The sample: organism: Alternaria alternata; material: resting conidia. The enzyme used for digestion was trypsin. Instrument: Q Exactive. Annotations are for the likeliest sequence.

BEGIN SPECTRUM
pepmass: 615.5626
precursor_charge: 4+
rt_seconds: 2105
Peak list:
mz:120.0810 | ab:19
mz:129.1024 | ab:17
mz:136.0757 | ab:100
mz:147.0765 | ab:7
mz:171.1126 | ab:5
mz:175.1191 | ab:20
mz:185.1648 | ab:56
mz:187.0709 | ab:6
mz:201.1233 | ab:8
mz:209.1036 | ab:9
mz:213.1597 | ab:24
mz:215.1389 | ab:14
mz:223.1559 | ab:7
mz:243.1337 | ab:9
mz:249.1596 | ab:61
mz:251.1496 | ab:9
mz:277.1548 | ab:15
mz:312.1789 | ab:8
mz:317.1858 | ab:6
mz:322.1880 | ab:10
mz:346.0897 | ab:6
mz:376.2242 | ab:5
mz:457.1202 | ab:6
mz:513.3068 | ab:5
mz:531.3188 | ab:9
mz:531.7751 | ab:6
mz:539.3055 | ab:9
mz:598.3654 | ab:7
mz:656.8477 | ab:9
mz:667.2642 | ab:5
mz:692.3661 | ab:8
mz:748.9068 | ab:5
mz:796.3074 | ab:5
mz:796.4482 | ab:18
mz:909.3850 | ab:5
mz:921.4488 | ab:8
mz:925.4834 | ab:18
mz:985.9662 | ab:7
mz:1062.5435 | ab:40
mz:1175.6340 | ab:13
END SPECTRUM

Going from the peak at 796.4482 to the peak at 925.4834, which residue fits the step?
The peaks are 129.0352 apart, matching glutamate (E) with residue mass 129.0426.

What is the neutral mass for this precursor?
2458.221 Da, which is the difference m/z − 1.00728 multiplied by 4.

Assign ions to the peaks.
136.0757 (imm(Y)), 175.1191 (y(1)), 185.1648 (a(2)), 187.0709 (internal-EG), 201.1233 (internal-SL), 209.1036 (internal-AH), 213.1597 (b(2)), 215.1389 (internal-LE-CO), 223.1559 (internal-HI-CO), 243.1337 (internal-LE), 249.1596 (internal-LY-CO), 251.1496 (internal-HI), 277.1548 (internal-LY), 312.1789 (y(2)), 322.1880 (internal-IAH), 346.0897 (internal-DDD), 376.2242 (b(3)), 531.7751 (y(9)++), 539.3055 (y(4)), 656.8477 (y(11)++), 692.3661 (y(12)++), 748.9068 (y(13)++), 796.4482 (y(7)), 921.4488 (y(16)++), 925.4834 (y(8)), 985.9662 (y(17)++), 1062.5435 (y(9)), 1175.6340 (y(10))

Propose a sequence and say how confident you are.
VLYLEDDDIAHIHEGSLNIHR
How sure: near certain